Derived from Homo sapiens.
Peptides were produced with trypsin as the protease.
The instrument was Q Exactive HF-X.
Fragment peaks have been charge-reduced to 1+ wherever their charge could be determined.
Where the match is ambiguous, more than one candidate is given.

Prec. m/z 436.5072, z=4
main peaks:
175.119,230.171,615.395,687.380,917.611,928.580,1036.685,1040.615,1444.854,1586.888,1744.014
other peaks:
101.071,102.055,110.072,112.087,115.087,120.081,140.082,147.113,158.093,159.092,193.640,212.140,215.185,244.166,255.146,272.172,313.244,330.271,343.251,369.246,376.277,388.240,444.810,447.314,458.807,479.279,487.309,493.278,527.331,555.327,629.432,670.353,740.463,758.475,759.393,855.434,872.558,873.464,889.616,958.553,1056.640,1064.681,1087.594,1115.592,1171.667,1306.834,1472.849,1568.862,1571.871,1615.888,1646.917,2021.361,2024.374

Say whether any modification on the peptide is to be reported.
Yes, record a TMT 6/10/11-plex tag on the N-terminus and a TMT 6/10/11-plex tag on K8.

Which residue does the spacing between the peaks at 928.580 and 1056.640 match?
Difference 128.060, in line with glutamine (Q) (residue mass 128.059).

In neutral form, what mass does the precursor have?
The m/z less the proton mass (1.00728), all multiplied by 4, is 1742.000 Da.

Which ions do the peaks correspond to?
101.071 is Imm-Q | 102.055 is Imm-E | 112.087 is Imm-R-NH3 | 158.093 is y1-NH3 | 159.092 is Imm-W | 175.119 is y1 | 193.640 is b1++ | 230.171 is tag ion | 255.146 is y2-NH3 | 272.172 is y2 | 493.278 is b6++ | 555.327 is b2-NH3 | 629.432 is y3 | 670.353 is b3-NH3 | 687.380 is b3 | 740.463 is y4-H2O | 758.475 is y4 | 855.434 is b5-NH3 | 928.580 is y6 | 1056.640 is y7 | 1171.667 is y8

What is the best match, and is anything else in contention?
(+229.16)-RWDQGLEK(+229.16)PR - 99%